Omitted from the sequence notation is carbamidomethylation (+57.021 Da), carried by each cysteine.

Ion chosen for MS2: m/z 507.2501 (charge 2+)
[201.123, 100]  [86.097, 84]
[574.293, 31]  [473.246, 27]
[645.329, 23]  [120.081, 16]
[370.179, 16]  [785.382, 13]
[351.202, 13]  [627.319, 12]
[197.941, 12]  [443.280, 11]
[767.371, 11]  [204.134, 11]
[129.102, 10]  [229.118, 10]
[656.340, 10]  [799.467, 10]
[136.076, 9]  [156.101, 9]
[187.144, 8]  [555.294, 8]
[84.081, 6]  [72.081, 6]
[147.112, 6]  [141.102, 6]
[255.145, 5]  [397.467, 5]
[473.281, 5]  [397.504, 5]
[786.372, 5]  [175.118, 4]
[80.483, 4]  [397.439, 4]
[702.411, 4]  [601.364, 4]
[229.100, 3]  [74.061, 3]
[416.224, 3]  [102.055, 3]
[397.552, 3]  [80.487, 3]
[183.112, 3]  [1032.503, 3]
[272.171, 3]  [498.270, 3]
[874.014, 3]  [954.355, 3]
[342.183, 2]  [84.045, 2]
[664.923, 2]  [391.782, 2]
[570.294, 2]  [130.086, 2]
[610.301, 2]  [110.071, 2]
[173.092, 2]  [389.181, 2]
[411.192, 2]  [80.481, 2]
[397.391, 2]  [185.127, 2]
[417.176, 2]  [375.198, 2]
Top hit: DIETGFFGK
Estimated probability: 99%
Close rivals: none close
Modifications: none
Chemical formula: C47H68N10O15
Calculated mass: 1012.4866 Da
Mass error: -0.9 ppm
Share of listed intensity explained: 53%
Bonds covered: 7 of 8
Fragment annotation:
74.061,imm T
84.045,imm E-H2O
84.081,imm K-NH3
86.097,imm L/I
102.055,imm E
120.081,imm F
129.102,y1-H2O
130.086,y1-NH3
147.112,y1
201.123,a2
204.134,y2
229.118,b2
351.202,y3
498.270,y4
555.294,y5
656.340,y6
767.371,y7-H2O
785.382,y7

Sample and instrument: Taxonomy: Schistosoma mansoni. Sample conditions: material: esophageal fragment of adult worm; time: adult, 45 days after mouse infection. The protease used was trypsin. Note that the instrument was Q Exactive HF.